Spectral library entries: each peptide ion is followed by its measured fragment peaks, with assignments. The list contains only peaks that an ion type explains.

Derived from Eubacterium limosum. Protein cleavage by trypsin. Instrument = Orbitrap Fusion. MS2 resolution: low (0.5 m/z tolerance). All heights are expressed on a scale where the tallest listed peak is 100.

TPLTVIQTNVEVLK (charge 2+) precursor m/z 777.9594
(294.2 11) <b3-H2O>, (395.2 14) <b4-H2O>, (494.3 29) <b5-H2O>, (625.4 13) <b6>, (701.5 14) <y6>,
(727.6 10) <y13 2+>, (753.6 17) <b7>, (769.3 66) <precursor-H2O 2+>, (802.6 34) <y7>, (913.5 10) <y8-NH3>,
(930.6 56) <y8>, (931.5 15) <y8 isotope>, (951.6 14) <b9-NH3>, (952.7 8) <b9-NH3 isotope>, (1043.7 100) <y9>,
(1044.6 30) <y9 isotope>, (1067.7 10) <b10>, (1142.8 31) <y10>, (1143.7 12) <y10 isotope>, (1243.9 31) <y11>,
(1244.9 11) <y11 isotope>
Est. probability: 99%

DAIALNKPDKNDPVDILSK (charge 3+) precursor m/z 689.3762
(300.2 9) <b3>, (371.2 8) <b4>, (386.5 5) <y7 2+>, (460.4 13) <y4>, (565.0 10) <y10 2+>,
(575.4 4) <y5>, (589.8 15) <y16 3+>, (627.6 43) <y17 3+>, (648.5 100) <b12 2+>, (671.2 11) <y12 2+>,
(683.7 8) <precursor-H2O 3+>, (771.5 65) <y7>, (772.5 22) <y7 isotope>, (792.2 28) <y14 2+>, (804.0 20) <b15 2+>,
(848.7 34) <y15 2+>, (884.3 89) <y16 2+>, (917.0 6) <b17 2+>, (938.5 6) <b9>, (940.7 18) <y17 2+>,
(1000.5 6) <y9>
Est. probability: 99%

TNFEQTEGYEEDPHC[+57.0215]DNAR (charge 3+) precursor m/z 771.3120
(363.2 7) <b3>, (435.4 62) <y7 2+>, (492.3 16) <b4>, (612.7 9) <y10-H2O 2+>, (620.3 10) <b5>,
(621.9 10) <y10 2+>, (635.2 7) <y5>, (703.5 12) <y11 2+>, (731.9 53) <y12 2+>, (796.6 20) <y13 2+>,
(847.0 58) <y14 2+>, (869.3 15) <y7>, (966.5 11) <y16-H2O 2+ or y8-H2O>, (975.3 39) <y16 2+>, (1039.9 9) <y17-H2O 2+>,
(1049.0 100) <y17 2+>, (1070.5 7) <b9>, (1443.4 11) <b12>
Est. probability: 99%

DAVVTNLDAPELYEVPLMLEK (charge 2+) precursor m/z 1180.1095
(713.4 12) <b7>, (730.4 90) <y6>, (731.4 32) <y6 isotope>, (800.4 7) <a8>, (828.4 7) <b8>,
(829.4 17) <y7>, (882.3 16) <b9-NH3>, (883.4 11) <b9-NH3 isotope>, (899.4 35) <b9>, (900.4 15) <b9 isotope>,
(958.5 18) <y8>, (959.6 12) <y8 isotope>, (987.8 8) <y17 2+>, (1037.6 10) <y18 2+>, (1121.5 23) <y9>,
(1171.3 7) <precursor-H2O 2+>, (1238.6 16) <b12>, (1239.6 7) <b12 isotope>, (1460.8 100) <y12>, (1461.7 85) <y12 isotope>,
(1530.7 13) <b14>, (1531.7 36) <y13>, (1532.7 30) <y13 isotope>, (1612.7 14) <b15-NH3>, (1613.6 9) <b15-NH3 isotope>,
(1629.7 57) <b15>, (1630.7 50) <b15 isotope>, (1646.8 25) <y14>, (1647.7 28) <y14 isotope>, (1759.9 11) <y15>,
(1873.9 8) <y16>
Est. probability: 99%